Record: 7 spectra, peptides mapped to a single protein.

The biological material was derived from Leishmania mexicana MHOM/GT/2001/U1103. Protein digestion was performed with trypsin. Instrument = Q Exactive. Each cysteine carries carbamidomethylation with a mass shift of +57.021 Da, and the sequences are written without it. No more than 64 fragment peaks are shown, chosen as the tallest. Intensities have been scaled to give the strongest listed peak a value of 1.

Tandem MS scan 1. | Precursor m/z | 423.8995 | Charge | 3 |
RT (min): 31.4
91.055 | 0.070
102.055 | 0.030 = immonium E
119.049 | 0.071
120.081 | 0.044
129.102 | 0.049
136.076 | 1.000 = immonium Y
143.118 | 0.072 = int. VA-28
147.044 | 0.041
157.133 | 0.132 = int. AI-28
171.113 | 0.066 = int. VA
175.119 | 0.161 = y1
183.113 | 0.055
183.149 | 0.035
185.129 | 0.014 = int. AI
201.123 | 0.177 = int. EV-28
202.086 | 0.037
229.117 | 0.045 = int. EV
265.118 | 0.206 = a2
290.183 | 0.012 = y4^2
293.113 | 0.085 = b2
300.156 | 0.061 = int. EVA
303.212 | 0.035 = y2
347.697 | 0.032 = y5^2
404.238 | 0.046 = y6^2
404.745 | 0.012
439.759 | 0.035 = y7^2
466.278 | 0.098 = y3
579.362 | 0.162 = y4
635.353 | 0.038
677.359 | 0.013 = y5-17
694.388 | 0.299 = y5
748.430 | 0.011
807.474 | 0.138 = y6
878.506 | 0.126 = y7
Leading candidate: YEVAIDLYKR
Match probability: 99%

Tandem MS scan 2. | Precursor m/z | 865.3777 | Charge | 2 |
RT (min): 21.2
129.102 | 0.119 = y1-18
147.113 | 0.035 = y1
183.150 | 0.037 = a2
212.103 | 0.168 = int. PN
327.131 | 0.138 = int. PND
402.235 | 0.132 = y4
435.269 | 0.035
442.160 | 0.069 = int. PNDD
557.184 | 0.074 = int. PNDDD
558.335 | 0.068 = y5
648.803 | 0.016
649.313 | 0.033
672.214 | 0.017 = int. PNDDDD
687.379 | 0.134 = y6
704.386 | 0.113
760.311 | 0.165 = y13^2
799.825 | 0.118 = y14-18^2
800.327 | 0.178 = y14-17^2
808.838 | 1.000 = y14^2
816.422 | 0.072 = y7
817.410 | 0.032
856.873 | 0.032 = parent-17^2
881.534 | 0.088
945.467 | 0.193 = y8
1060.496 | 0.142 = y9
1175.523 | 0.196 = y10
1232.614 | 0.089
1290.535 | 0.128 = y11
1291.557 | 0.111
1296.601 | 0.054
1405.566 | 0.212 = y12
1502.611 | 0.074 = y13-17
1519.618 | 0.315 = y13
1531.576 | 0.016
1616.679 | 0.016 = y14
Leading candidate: IPNDDDDEEERPSAK
Match probability: 99%

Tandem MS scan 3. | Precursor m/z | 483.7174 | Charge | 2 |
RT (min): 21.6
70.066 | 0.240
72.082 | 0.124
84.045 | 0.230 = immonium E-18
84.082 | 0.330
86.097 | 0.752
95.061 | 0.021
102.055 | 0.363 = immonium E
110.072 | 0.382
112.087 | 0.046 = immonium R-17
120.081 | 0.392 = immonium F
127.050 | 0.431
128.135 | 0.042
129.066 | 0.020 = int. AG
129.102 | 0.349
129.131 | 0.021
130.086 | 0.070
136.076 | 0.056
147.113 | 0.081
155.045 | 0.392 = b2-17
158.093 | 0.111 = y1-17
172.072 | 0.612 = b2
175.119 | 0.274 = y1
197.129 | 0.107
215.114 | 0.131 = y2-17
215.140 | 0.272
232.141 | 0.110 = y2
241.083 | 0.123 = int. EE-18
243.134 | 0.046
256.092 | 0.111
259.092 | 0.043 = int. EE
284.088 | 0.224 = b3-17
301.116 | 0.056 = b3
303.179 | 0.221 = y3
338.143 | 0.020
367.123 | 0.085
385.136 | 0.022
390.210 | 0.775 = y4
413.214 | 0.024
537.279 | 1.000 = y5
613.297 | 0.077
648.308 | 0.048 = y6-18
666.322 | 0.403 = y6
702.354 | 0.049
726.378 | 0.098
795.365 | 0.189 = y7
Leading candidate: GNEEFSAGR
Match probability: 99%

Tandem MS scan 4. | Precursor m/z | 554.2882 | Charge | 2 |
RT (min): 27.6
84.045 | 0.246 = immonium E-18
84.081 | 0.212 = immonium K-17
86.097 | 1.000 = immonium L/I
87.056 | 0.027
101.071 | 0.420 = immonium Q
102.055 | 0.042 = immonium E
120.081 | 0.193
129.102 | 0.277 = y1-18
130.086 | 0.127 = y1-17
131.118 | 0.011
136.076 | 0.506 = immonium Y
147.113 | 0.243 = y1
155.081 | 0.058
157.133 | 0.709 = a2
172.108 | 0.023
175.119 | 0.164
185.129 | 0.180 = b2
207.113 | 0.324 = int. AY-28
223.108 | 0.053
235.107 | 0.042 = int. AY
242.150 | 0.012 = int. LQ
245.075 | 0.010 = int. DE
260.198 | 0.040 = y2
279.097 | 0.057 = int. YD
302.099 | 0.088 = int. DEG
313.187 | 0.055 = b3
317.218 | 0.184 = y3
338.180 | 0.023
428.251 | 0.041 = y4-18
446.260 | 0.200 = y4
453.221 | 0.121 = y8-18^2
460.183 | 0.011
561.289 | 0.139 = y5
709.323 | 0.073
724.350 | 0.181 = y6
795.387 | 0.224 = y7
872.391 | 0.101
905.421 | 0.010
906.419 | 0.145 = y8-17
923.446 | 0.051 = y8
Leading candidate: ALQAYDEGLK
Match probability: 99%

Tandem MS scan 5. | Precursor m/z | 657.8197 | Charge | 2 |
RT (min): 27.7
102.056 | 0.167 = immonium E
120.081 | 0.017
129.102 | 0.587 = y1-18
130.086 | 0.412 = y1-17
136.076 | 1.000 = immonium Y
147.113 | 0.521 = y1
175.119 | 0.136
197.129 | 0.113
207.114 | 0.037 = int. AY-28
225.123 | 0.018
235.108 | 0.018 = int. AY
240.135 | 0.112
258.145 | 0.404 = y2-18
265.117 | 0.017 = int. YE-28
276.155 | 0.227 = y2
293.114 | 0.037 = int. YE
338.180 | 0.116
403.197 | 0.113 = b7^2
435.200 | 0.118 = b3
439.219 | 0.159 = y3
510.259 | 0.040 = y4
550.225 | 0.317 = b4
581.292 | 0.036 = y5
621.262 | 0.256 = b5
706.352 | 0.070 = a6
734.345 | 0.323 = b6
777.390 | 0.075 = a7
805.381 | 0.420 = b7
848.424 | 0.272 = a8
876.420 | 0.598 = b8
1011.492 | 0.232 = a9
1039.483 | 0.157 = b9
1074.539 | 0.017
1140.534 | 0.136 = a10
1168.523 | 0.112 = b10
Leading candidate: RYDDAIAAYEK
Match probability: 99%

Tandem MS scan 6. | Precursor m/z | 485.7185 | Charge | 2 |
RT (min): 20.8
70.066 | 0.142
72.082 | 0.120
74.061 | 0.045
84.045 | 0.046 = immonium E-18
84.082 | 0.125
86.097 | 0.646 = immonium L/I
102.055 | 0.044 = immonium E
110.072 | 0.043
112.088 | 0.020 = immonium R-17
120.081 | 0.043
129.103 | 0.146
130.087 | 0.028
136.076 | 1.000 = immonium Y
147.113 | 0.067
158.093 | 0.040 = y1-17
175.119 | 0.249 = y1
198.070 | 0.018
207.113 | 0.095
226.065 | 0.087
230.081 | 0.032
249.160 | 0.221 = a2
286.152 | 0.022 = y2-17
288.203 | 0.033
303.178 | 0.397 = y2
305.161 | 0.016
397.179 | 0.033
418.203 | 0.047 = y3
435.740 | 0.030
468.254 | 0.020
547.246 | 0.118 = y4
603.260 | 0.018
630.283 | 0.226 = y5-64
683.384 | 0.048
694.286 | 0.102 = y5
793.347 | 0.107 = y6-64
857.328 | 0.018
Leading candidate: LYM[+15.9949]EDQR
Match probability: 99%

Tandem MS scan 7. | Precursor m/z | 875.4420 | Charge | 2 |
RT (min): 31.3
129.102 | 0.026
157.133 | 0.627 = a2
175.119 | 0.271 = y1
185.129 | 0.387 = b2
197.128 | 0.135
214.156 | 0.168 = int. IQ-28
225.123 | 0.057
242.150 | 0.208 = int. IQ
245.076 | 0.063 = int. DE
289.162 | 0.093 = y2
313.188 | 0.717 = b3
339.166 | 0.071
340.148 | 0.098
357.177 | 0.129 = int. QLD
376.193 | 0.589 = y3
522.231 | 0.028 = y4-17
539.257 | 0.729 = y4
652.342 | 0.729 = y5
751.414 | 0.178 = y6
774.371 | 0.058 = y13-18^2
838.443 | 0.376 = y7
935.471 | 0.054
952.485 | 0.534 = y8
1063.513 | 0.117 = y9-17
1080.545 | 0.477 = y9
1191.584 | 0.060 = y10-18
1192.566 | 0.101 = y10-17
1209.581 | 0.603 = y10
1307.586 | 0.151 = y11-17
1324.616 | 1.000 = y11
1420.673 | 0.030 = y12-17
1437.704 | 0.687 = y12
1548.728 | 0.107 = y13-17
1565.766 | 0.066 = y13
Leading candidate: AIQLDEQNSVLYSNR
Match probability: 99%

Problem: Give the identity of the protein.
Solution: Stress-induced protein sti1 (LMXM_08_1110, E9AMI1).

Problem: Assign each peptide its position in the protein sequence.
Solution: GNEEFSAGR (10-18), AIQLDEQNSVLYSNR (29-43), RYDDAIAAYEK (86-96), LYMEDQR (169-175), IPNDDDDEEERPSAK (188-202), YEVAIDLYKR (313-322), ALQAYDEGLK (444-453).

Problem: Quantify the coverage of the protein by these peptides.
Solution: Of 545 residues, they cover 77 (14%).